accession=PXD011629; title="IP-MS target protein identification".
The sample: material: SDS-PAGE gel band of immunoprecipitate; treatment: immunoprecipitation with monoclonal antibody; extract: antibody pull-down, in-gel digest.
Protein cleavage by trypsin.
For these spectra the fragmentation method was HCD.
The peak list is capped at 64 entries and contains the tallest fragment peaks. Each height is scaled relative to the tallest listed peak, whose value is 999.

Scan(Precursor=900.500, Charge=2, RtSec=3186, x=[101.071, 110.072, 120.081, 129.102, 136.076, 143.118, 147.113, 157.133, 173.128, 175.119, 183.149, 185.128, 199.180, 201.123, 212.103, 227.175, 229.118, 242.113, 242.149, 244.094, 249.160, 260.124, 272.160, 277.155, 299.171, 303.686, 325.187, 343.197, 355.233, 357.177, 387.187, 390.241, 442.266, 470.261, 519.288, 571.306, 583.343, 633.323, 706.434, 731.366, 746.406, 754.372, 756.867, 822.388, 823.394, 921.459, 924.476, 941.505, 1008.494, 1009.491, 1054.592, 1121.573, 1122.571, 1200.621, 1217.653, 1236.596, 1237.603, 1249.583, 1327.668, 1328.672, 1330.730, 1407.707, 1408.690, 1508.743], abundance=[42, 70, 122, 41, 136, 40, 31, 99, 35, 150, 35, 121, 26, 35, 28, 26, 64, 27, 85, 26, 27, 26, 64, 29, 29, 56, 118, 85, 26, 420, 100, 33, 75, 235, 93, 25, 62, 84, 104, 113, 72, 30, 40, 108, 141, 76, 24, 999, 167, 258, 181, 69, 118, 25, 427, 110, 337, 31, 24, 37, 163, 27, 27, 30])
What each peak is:
* 175.119 = y1 +R
* 390.241 = y3 +KS
* 519.288 = y4 +E
* 731.366 = y6 +PD
* 941.505 = y8 +PL
* 1054.592 = y9 +I
* 1217.653 = y10 +Y
* 1330.730 = y11 +I
* 229.118 = b2 +LD
* 357.177 = b3 +Q
* 470.261 = b4 +L
* 583.343 = b5 +I
* 746.406 = b6 +Y
* 924.476 = y8-17
* 1200.621 = y10-17
* 201.123 = a2
* 442.266 = a4
* 199.180 = internal LI-28
* 227.175 = internal LI
* 242.149 = internal QL
* 244.094 = internal DQ
* 249.160 = internal IY-28
* 277.155 = internal IY
* 355.233 = internal QLI
* 101.071 = imm(Q)
* 136.076 = imm(Y)
Suggested sequence: LDQLIYIPLPDEKSR
Probability: 99%
Alternatives: -
PTMs: none | Monoisotopic mass: 1798.9829 Da | Bonds covered: 10 of 14 | Order not fixed by the main ion series: L1-D2, P8-L9, P10-D11, K13-S14